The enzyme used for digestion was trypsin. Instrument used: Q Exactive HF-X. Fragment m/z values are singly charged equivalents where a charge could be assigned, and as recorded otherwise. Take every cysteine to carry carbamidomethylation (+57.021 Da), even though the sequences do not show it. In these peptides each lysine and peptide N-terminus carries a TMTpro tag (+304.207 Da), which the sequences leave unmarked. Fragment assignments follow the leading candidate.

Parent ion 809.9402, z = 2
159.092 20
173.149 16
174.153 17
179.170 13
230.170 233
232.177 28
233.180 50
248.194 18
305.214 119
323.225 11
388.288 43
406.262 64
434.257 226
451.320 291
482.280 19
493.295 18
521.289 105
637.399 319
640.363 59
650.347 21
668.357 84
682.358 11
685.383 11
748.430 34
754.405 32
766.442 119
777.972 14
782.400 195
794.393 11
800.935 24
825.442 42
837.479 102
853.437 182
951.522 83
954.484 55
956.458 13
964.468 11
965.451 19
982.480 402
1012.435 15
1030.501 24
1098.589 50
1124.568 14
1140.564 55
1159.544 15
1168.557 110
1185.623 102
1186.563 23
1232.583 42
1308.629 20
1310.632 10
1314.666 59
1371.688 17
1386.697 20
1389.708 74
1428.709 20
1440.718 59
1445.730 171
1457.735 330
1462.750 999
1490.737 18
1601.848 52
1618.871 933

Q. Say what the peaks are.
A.
ion	m/z
y1 +K	451.320
y2 +W	637.399
y3 +E	766.442
y4 +A	837.479
y5 +N	951.522
y6 +F	1098.589
y7 +S	1185.623
b1 +E	434.257
b2 +S	521.289
b3 +F	668.357
b4 +N	782.400
b5 +A	853.437
b6 +E	982.480
b7 +W	1168.557
y3-H2O	748.430
b3-H2O	650.347
b6-H2O	964.468
b6-NH3	965.451
a1	406.262
a2	493.295
a3	640.363
a4	754.405
a5	825.442
a6	954.484
a7	1140.564
precursor-H2O 2+	800.935
precursor	1618.871
W immonium	159.092
cleaved tag	305.214

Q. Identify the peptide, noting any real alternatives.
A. ESFNAEWK 99%